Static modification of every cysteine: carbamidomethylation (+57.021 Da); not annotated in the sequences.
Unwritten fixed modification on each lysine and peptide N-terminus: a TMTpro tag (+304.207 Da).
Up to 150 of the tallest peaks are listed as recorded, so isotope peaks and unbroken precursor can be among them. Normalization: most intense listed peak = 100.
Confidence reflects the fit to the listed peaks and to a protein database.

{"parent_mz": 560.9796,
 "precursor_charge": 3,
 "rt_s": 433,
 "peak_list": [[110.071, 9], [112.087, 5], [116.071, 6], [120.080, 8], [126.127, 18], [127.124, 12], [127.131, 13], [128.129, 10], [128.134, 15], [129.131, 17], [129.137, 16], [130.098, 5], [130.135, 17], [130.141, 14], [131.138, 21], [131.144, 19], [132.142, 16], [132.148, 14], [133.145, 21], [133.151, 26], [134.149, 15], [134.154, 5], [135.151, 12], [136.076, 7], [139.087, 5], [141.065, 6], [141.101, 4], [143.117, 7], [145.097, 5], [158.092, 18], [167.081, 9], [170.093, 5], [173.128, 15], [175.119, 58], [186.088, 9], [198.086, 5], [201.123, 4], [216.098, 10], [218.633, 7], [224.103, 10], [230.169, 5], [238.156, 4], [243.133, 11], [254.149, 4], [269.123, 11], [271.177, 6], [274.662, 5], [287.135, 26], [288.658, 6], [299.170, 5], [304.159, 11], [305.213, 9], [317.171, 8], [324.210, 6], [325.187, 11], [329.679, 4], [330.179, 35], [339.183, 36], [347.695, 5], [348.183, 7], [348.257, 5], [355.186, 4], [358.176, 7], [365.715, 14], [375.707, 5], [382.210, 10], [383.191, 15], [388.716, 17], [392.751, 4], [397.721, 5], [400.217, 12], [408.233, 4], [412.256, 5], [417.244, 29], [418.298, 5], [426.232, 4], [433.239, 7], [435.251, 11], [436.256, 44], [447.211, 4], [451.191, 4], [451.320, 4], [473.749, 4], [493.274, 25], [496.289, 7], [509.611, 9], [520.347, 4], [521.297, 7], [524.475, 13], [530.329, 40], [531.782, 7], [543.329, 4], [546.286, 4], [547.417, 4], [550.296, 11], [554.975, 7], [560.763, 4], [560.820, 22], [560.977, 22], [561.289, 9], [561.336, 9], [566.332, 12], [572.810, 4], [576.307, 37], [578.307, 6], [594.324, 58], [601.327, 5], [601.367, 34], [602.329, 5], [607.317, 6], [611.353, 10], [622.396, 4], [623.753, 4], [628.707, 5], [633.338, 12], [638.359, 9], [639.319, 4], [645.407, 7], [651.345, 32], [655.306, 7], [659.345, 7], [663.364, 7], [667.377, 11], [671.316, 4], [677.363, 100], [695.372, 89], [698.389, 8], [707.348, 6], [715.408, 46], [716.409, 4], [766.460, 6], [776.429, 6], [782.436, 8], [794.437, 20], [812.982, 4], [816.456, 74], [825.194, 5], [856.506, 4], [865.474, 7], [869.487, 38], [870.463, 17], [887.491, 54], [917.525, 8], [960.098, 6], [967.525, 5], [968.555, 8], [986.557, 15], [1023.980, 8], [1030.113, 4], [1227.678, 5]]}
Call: MGTTVATNALLER, 0.99
Elemental formula: C65[13C]7H126N18[15N]2O23S | Theoretical neutral mass: 1679.9201 Da | Backbone bonds with an ion: 12 of 12 | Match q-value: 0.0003 | Organism: Homo sapiens | Stretches of unproven order: none
Assigned peaks:
677.363  b4-H2O+
695.372  b4+
816.456  y7+
594.324  b3+
175.119  y1+
887.491  y8+
715.408  y6+
436.256  b1+
530.329  y4+
869.487  y8-H2O+
576.307  b3-H2O+
601.367  y5+
417.244  y3+
287.135  y2-NH3+
133.151  tag reporter
493.274  b2+
560.977  precursor+++
133.145  tag reporter
131.138  tag reporter
794.437  b5+
131.144  tag reporter
126.127  tag reporter
158.092  y1-NH3+
130.135  tag reporter
870.463  y8-NH3+
129.131  tag reporter
129.137  tag reporter
132.142  tag reporter
986.557  y9+
128.134  tag reporter
173.128  internal TV-CO
134.149  tag reporter
130.141  tag reporter
132.148  tag reporter
127.131  tag reporter
127.124  tag reporter
400.217  y3-NH3+
566.332  a3+
135.151  tag reporter
667.377  a4+
304.159  y2+
243.133  internal LE
435.251  y8-H2O++
128.129  tag reporter
216.098  internal TN
186.088  internal NA
305.213  whole tag
698.389  y6-NH3+
968.555  y9-H2O+
865.474  b6+
554.975  precursor-H2O+++
776.429  b5-H2O+
134.154  tag reporter
112.087  imm. R-NH3
198.086  internal TN-H2O
1227.678  y12-H2O+
299.170  internal NAL
412.256  internal NALL
716.409  y6+ isotope
201.123  internal TV

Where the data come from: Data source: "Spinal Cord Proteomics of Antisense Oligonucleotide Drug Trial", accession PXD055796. The sample was obtained from Homo sapiens. The sample: run type: fraction series; material: spinal cord tissue; extract: high-pH reversed-phase peptide fraction; fraction: 87. The peptides result from digestion with trypsin. Fragmentation: HCD; instrument: Orbitrap Astral.